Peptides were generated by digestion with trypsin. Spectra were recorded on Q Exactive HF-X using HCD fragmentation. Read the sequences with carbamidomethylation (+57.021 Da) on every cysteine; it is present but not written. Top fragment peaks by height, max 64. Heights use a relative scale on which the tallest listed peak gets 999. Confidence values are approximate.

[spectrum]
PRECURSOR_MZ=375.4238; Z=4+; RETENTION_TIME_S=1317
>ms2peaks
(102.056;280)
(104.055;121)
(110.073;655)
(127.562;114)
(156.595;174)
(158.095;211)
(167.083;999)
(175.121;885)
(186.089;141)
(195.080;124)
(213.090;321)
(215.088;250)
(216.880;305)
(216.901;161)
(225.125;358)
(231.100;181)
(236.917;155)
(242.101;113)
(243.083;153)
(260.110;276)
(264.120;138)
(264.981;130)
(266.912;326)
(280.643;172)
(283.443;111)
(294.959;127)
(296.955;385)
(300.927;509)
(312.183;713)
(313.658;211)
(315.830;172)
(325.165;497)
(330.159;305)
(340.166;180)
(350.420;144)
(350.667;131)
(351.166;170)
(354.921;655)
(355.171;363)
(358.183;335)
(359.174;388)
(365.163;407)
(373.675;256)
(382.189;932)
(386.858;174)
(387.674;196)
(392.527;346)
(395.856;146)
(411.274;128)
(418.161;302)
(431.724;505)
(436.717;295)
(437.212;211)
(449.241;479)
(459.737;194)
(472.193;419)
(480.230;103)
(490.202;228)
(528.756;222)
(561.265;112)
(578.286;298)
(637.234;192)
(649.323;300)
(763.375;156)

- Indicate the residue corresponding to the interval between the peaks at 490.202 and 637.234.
  Peak-to-peak difference 147.032; matches methionine (M) with oxidation, residue mass 147.035.

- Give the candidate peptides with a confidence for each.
  QMTEM[Oxidation]VNAEHHR (0.99)

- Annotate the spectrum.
  175.12 y1, 312.18 y2, 156.60 y2++, 449.24 y3, 225.13 y3++, 578.29 y4, 649.32 y5, 325.17 y5++, 763.38 y6, 382.19 y6++, 431.72 y7++, 260.11 b2, 490.20 b4, 637.23 b5, 158.10 y1-NH3, 561.27 y4-NH3, 280.64 y4-H2O++, 373.68 y6-NH3++, 242.10 b2-H2O, 243.08 b2-NH3, 472.19 b4-H2O, 186.09 int NA, 213.09 int TE-H2O, 231.10 int TE, 102.06 imm(E), 104.06 imm(M), 110.07 imm(H)

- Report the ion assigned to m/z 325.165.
  The identity of the m/z 325.165 peak is y5++: the last 5 residues (AEHHR), charge 2+.

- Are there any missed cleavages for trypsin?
  No site was missed.